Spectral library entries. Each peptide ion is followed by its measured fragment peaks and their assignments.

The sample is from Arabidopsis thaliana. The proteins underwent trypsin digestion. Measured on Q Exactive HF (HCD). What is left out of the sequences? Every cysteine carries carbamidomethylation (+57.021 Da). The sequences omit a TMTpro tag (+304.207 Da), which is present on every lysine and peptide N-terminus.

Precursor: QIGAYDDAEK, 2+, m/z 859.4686
173.149:5
176.159:3
219.378:9
230.170:42
232.177:8
248.193:5
301.771:3
305.214:24 (cleaved tag)
322.238:5
388.287:6
405.277:21 (a1)
405.306:3
432.266:6
433.272:100 (b1)
451.319:42 (y1)
518.361:15 (a2)
545.350:3
546.356:38 (b2)
562.345:4
580.362:17 (y2)
603.377:22 (b3)
646.422:9 (a4)
650.393:3
651.399:40 (y3)
674.415:27 (b4)
766.425:27 (y4)
809.480:5 (a5)
836.471:2
837.477:12 (b5)
850.460:3 (p-H2O++)
850.955:5 (p-NH3++)
868.365:2
881.451:16 (y5)
943.412:3
952.504:22 (b6)
1016.458:3
1018.466:3
1044.516:16 (y6)
1067.529:35 (b7)
1115.549:7 (y7)
1128.540:3
1130.543:3
1131.549:3
1138.568:10 (b8)
1139.585:4
1154.571:2 (y8-H2O)
1172.573:28 (y8)
1239.636:3
1267.609:13 (b9)
1268.631:5 (y9-NH3)
1285.652:15 (y9)
1413.729:5
1488.759:7
1489.781:3
1541.781:2
1542.795:4
1544.807:5
1546.783:2
1557.791:9
1558.786:11
1559.797:13
1560.798:22
1561.801:32
1562.805:39
Est. probability: 99%